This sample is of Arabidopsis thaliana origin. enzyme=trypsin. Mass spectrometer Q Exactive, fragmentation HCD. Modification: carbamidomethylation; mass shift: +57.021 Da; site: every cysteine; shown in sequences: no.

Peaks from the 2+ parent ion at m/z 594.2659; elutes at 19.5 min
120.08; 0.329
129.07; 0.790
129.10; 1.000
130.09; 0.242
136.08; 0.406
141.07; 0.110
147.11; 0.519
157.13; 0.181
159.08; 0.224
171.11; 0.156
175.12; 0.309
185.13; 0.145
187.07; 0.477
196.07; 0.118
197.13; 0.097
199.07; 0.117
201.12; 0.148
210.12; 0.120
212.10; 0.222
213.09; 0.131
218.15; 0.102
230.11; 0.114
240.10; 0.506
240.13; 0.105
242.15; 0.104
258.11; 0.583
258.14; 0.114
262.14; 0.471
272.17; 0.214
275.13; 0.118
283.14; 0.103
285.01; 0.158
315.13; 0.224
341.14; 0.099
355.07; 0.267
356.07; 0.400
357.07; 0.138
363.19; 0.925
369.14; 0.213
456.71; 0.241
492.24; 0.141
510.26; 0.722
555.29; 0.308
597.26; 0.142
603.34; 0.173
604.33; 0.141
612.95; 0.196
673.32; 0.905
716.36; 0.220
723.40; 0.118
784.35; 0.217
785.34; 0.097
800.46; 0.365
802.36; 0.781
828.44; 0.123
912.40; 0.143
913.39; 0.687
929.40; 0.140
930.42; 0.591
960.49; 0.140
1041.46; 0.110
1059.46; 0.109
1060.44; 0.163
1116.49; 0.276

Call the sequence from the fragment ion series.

The 2+ precursor at m/z 594.2659 corresponds to a neutral mass of 1186.517 Da.

The y series goes from the C-terminus, and its starting value is water plus a proton (19.018):
y1 147.11: +128.09 = K
y2 262.14: +115.03 = D
y3 363.19: +101.05 = T
y4 510.26: +147.07 = F
y5 673.32: +163.06 = Y
y6 802.36: +129.04 = E
y7 930.42: +128.06 = Q
y8 1059.46: +129.04 = E
y9 1116.49: +57.03 = G
Mass difference, last y ion to MH+: 71.03 = A

b ions: N-terminus first, starting mass one proton (1.007):
b(n) 129.07: +128.06 = a gap consistent with Q, or A + G
b(n) 258.11: +129.04 = E

matched_peptide = AGEQEYFTDK; calculated_mass = 1186.514 Da.

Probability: 99%
Peaks accounted for:
ion	m/z
y1	147.11
y2	262.14
y3	363.19
y4	510.26
y5	673.32
y6	802.36
y7	930.42
y8	1059.46
y9	1116.49
b2	129.07
b3	258.11
y1-H2O	129.10
y1-NH3	130.09
y4-H2O	492.24
y6-H2O	784.35
y6-NH3	785.34
y7-NH3	913.39
y7-H2O²⁺	456.71
b3-H2O	240.10
b4-NH3	369.14
a3	230.11
GE-CO internal	159.08
GE internal	187.07
GEQ internal	315.13
immonium F	120.08
immonium Y	136.08